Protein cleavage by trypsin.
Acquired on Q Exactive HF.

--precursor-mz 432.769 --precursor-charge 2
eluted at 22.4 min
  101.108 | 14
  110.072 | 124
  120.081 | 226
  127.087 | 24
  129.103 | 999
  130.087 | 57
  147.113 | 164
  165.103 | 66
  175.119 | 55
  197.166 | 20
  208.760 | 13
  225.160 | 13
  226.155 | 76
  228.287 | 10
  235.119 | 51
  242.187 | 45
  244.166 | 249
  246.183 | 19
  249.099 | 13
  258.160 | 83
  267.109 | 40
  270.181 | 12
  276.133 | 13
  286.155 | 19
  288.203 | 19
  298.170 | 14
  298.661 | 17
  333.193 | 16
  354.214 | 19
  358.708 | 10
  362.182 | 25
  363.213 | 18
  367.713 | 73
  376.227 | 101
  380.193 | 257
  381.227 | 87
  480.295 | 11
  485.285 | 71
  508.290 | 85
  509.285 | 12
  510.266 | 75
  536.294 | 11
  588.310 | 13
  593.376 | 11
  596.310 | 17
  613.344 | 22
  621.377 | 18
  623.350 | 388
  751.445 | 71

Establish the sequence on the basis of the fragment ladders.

Given a precursor m/z of 432.769 and a charge of 2+, the neutral mass equals 863.523 Da.

y ions, from the C-terminus, starting at water plus a proton (19.018):
y1 147.113: +128.095 = K
y2 244.166: +97.053 = P
y3 381.227: +137.061 = H
y4 510.266: +129.039 = E
y5 623.350: +113.084 = L/I
y6 751.445: +128.095 = K
Difference between MH+ and the last y ion: 113.09 = L/I

b ions: N-terminus first, starting mass one proton (1.007):
b2 242.187: +241.180 = a gap that could be K + L/I
b ion 621.377: +379.190 = residues not identified by this step
From the last b ion up to MH+ less water: 225.14 = a gap that could be K + P

The matched peptide is LKLEHPK, calculated mass 863.523 Da. The ladders do not distinguish L from I.

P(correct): 99%
Fragment assignments: [(147.113, "y1"), (244.166, "y2"), (381.227, "y3"), (510.266, "y4"), (623.350, "y5"), (751.445, "y6"), (376.227, "y6²⁺"), (242.187, "b2"), (621.377, "b5"), (129.103, "y1-H2O"), (130.087, "y1-NH3"), (226.155, "y2-H2O"), (363.213, "y3-H2O"), (367.713, "y6-NH3²⁺"), (225.160, "b2-NH3"), (593.376, "a5"), (362.182, "int LEH-H2O"), (380.193, "int LEH"), (508.290, "int KLEH"), (101.108, "imm K"), (110.072, "imm H")]